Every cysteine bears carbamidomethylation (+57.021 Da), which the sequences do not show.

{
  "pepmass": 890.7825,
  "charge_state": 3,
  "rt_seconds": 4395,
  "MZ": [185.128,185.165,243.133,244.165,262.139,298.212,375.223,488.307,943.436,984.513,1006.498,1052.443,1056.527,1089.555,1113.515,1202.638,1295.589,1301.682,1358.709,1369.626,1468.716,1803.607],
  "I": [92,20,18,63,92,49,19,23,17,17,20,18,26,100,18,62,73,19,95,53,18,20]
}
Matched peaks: 262.139 (y2 +DK), 375.223 (y3 +L), 488.307 (y4 +I), 1089.555 (y9), 1202.638 (y10 +I), 1301.682 (y11 +V), 185.128 (b2 +AL), 298.212 (b3 +I), 1006.498 (b9), 1369.626 (b12 +AYE), 1468.716 (b13 +V), 984.513 (y8-H2O), 243.133 (int(IE))
Rank 1: ALIEQAHNEAYEVISENRDILDK - 0.90
Monoisotopic mass: 2669.3297 Da
Precursor mass error: -1.5 ppm
Intensity explained: 63%
Backbone bonds with an ion: 9 of 22
Observed mass: 2669.326 Da

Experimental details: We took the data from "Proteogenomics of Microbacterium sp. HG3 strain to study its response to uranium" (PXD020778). The sample under study is from Microbacterium sp. Sample details: strain: HG3. The digest was prepared with trypsin. The instrument in this experiment was Q Exactive HF.